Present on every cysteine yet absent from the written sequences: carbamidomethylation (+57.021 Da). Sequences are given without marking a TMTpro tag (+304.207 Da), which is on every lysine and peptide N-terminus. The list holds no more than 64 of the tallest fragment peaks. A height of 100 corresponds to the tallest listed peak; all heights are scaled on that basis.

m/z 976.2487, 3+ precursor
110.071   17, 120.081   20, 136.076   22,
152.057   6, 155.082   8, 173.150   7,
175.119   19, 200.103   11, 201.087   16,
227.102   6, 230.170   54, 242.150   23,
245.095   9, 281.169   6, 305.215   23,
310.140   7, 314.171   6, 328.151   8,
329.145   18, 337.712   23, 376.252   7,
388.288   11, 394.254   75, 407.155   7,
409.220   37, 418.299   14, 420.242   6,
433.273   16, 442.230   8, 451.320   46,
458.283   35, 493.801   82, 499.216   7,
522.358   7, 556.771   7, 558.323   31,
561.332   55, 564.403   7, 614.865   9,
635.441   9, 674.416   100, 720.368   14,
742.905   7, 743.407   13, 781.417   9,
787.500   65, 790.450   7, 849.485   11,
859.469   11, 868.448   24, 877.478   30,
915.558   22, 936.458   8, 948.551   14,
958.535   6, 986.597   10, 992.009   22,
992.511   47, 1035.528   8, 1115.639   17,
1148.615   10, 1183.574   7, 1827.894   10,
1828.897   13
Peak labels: 305.22 is cleaved tag; 433.27 is b1; 451.32 is y1; 564.40 is y2; 635.44 is y3; 936.46 is b6; 1035.53 is b7; 1148.62 is b8
Peptide: QTTGDEVLIIQDKLEAIK (highly likely, 90%)
Mass error: +1.2 ppm
Explained intensity: 10%
Bond coverage: 7 of 17
From protein: Dystonin (DST, Q03001)
Residues: 5680-5697
Neutral mass: 2925.724 Da
Order taken from the database: T2-E6, I9-E15
Probable second peptide in the scan: AGQILQAELLAVYGADPGTQDSSGKTPVDYAR [z=4] - 175.12 is y1; 409.22 is y3; 561.33 is b3; 674.42 is b4; 720.37 is y6; 787.50 is b5; 915.56 is b6; 986.60 is b7; 1115.64 is b8

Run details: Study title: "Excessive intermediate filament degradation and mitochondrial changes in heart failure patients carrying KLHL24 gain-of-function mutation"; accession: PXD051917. Sample: Homo sapiens. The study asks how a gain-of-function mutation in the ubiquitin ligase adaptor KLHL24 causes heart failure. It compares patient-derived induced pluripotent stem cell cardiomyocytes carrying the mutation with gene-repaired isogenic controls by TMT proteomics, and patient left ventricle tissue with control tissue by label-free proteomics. Proteins were cut into peptides with trypsin. These are HCD spectra acquired on Orbitrap Exploris 480.